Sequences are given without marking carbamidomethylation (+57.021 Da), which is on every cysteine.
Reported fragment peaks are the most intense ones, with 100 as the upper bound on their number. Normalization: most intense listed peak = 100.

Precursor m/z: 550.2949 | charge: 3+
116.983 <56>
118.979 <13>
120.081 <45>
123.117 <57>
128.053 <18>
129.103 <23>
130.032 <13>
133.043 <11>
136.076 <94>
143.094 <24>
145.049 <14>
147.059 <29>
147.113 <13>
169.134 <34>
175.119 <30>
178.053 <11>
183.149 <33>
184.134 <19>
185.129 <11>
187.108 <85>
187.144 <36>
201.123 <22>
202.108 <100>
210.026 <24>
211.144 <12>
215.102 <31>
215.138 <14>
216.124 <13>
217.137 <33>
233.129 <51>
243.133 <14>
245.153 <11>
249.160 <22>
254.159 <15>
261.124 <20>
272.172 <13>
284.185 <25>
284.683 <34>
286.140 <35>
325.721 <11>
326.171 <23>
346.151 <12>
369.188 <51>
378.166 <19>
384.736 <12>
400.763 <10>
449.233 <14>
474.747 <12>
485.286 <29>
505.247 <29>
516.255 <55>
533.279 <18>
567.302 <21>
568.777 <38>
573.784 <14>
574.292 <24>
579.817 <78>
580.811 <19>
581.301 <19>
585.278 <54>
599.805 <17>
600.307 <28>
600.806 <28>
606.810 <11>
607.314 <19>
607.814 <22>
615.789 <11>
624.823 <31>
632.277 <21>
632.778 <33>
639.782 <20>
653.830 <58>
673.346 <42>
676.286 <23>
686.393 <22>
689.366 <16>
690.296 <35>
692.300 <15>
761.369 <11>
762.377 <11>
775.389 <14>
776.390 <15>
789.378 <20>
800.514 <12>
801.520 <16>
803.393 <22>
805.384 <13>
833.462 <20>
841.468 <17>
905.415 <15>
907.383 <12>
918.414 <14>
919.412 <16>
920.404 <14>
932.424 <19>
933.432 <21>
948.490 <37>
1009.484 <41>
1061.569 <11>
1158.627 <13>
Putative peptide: DVYLPLDFGTQKPR
Confidence: high, 99%
Theoretical neutral mass: 1647.8621 Da | Mass error: +0.5 ppm | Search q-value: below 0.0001
Fragment matches:
imm Y	136.076
a2	187.108
y10^2+	579.817
imm F	120.081
y8	948.490
b2	215.102
y1	175.119
int. PLD	326.171
y6	686.393
y7	833.462
b3	378.166
y2-H2O	254.159
y2	272.172
y10	1158.627
y8^2+	474.747
y9	1061.569

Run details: The origin of the sample is Ectocarpus siliculosus. Recorded for this sample: strain: Ec32; material: histones from isolated nuclei; extract: acid-extracted histones, SDS-PAGE gel band, protease digest. The digestion used trypsin. Acquisition: HCD on Q Exactive HF-X.